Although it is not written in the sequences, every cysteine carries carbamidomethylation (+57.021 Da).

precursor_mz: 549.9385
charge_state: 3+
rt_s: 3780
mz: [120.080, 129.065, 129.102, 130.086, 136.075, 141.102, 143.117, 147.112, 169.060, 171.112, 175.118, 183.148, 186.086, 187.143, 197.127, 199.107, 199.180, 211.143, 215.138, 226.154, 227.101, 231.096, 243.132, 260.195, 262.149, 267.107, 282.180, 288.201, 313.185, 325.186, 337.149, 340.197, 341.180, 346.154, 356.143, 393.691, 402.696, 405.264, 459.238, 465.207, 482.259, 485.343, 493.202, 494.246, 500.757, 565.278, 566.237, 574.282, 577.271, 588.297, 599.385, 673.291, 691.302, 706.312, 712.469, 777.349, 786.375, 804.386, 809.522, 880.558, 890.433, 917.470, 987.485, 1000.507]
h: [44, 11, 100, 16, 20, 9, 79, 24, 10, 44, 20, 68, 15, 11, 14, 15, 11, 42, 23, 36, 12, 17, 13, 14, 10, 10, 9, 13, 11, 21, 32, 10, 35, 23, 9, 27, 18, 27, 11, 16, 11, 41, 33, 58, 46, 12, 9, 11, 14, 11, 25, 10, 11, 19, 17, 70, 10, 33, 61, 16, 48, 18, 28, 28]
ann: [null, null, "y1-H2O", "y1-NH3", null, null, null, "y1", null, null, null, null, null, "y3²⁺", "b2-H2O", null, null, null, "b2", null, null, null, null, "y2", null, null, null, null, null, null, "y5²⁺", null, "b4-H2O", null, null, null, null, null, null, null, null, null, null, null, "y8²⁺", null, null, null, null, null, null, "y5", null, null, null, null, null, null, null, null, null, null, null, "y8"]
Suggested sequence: LTGSASMAKKM(ox)DIIK plus a calcium ion in place of two protons (+37.947 Da), site not determined [tentative, 40%]

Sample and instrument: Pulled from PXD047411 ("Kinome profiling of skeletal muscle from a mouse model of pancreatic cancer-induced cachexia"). The sample was sourced from Mus musculus. Conditions of this sample: strain: C57BL/6J; material: quadriceps muscle; extract: multiplexed kinase inhibitor bead enrichment. Peptides were produced with trypsin as the protease. Precursors were fragmented using HCD; instrument: Q Exactive HF.